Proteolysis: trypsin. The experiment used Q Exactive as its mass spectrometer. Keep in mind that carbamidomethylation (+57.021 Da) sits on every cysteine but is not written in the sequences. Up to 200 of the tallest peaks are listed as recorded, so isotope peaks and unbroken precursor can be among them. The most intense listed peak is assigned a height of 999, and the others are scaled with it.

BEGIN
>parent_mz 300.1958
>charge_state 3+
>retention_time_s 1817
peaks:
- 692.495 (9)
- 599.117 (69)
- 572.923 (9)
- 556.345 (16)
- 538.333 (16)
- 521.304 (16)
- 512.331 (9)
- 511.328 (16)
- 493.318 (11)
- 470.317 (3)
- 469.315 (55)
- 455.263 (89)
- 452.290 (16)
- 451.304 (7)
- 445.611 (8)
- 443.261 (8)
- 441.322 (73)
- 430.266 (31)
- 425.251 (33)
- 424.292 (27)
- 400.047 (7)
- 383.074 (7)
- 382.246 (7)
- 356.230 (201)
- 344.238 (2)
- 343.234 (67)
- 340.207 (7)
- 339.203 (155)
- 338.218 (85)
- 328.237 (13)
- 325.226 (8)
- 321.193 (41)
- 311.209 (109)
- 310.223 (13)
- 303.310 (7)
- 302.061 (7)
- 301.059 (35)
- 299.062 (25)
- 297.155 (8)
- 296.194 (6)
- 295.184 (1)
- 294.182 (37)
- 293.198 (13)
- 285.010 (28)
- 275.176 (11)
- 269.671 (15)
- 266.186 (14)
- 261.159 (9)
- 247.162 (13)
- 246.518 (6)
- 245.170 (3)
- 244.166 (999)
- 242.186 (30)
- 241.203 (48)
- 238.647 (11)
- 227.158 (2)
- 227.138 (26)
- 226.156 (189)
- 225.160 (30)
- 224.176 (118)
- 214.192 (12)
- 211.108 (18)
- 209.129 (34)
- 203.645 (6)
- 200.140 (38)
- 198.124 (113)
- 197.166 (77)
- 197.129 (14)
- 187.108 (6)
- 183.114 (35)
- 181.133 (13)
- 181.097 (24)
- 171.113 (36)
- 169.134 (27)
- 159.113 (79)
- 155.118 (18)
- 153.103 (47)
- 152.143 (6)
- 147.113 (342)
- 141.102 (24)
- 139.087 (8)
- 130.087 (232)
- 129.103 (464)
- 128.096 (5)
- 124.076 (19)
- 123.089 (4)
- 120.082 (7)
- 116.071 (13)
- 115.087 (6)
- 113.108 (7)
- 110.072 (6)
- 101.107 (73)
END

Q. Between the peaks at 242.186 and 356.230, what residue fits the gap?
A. A gap of 114.044 fits asparagine (N), residue mass 114.043.

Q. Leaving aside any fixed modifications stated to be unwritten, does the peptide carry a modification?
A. No, nothing to report.

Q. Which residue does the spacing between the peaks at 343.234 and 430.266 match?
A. The gap amounts to 87.032; the matching residue is serine (S) at residue mass 87.032.

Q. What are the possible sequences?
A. KLNLSVPK
Confidence: 0.99

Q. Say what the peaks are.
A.
  101.107 a1
  129.103 y1-H2O
  130.087 y1-NH3
  147.113 y1
  159.113 int(SV-CO)
  169.134 int(VP-CO)
  187.108 int(SV)
  197.129 int(VP)
  214.192 a2
  224.176 b2-H2O
  225.160 b2-NH3
  226.156 b4-H2O²⁺
  227.138 y2-NH3
  242.186 b2
  244.166 y2
  245.170 y2 M+1
  269.671 b5-H2O²⁺
  325.226 y3-H2O
  328.237 a3
  338.218 b3-H2O
  339.203 b3-NH3
  340.207 b3-NH3 M+1
  343.234 y3
  344.238 y3 M+1
  356.230 b3
  430.266 y4
  441.322 a4
  451.304 b4-H2O
  452.290 b4-NH3
  469.315 b4
  470.317 b4 M+1
  538.333 b5-H2O
  556.345 b5

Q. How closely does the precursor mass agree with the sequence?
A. The error is +0.9 ppm relative to the theoretical m/z of 300.1955.

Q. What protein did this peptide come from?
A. Putative 2-oxoacid-flavodoxin fused oxidoreductase:conserved protein 4Fe-4S cluster binding protein (ydbK, A0A0B7GX55, Treponema phagedenis), residues 804 to 811 (other genes whose proteins hold it: 1).